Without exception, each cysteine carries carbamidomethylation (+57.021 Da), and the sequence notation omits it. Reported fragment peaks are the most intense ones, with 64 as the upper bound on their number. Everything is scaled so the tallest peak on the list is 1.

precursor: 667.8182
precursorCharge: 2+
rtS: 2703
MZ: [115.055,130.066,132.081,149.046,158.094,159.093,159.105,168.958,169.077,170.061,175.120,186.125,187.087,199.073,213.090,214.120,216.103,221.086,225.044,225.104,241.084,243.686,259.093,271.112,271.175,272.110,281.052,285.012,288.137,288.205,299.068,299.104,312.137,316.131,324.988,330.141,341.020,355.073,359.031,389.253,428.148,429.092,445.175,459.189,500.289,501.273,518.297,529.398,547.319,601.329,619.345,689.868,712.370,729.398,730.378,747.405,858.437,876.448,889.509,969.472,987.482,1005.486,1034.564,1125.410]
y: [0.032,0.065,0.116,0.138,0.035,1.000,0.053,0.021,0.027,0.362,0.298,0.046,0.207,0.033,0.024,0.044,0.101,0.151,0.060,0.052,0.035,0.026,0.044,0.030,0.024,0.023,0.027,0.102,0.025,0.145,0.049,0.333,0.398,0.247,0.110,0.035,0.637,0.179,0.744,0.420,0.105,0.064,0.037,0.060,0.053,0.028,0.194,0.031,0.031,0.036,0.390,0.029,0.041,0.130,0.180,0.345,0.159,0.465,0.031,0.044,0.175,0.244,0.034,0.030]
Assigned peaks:
y1	175.120
y2	288.205
y3	389.253
y4	518.297
y5	619.345
y6	747.405
y7	876.448
y8	1005.486
b3	459.189
y1-17	158.094
y4-18	500.289
y4-17	501.273
y5-18	601.329
y6-18	729.398
y6-17	730.378
y7-18	858.437
y8-18	987.482
b2-18	312.137
internal EE-18	241.084
internal EE	259.093
internal WE-28	288.137
internal WE	316.131
internal WEE	445.175
immonium W	159.093
Rank 1: (ac)-TWEEQTETLR
Probability correct: 0.99
Modified residues: acetylation on the N-terminus | Elemental formula: C57H87N15O22 | Calculated monoisotopic mass: 1333.6150 Da | Explained intensity: 55% | Bonds covered: 8 of 9 | Protein: UL16-binding protein 1 (ULBP1, Q9BZM6) | Location: 86-95 | Taxon: Homo sapiens | Neutral mass: 1333.622 Da

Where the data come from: The sample was obtained from Homo sapiens. enzyme=trypsin. Fragmentation by HCD.